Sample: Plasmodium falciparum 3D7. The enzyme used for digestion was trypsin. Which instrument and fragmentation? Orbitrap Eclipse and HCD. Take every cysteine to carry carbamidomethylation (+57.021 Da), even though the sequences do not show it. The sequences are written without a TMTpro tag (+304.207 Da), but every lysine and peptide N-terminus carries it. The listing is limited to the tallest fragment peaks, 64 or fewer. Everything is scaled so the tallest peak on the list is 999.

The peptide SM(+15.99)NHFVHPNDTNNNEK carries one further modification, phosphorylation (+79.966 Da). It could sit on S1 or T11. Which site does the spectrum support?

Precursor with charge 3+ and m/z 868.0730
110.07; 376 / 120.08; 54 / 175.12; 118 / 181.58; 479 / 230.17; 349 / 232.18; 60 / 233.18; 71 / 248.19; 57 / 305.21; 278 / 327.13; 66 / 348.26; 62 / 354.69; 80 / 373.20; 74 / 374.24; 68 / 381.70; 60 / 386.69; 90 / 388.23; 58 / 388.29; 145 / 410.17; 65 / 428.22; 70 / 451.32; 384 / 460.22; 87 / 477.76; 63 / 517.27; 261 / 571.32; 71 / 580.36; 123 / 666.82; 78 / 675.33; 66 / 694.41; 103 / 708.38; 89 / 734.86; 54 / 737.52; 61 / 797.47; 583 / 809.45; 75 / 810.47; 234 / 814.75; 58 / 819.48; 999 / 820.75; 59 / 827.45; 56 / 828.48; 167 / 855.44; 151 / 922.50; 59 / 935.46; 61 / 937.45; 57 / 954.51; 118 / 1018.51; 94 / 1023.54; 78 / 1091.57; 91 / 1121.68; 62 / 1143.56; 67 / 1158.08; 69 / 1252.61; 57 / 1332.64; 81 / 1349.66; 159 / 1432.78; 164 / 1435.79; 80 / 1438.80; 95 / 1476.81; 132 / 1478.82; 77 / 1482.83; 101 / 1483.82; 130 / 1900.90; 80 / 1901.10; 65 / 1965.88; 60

S1, not T11, is consistent with y(9)^2+ at 675.33, y(6) at 1023.54 and y(9) at 1349.66. The site of modification is S1; the peptide is S(+79.97)M(+15.99)NHFVHPNDTNNNEK.

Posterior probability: 0.99
Ion assignments: imm. H (110.07) | imm. F (120.08) | whole tag (305.21) | int(PND) (327.13) | b(4)-H3PO4^2+ (386.69) | y(1) (451.32) | b(5)-H3PO4^2+ (460.22) | y(2) (580.36) | y(9)-NH3^2+ (666.82) | y(9)^2+ (675.33) | y(3) (694.41) | y(10)-H2O^2+ (734.86) | y(5) (922.50) | y(13)^2+ (935.46) | b(6)-H3PO4 (1018.51) | y(6) (1023.54) | y(8) (1252.61) | y(9)-NH3 (1332.64) | y(9) (1349.66)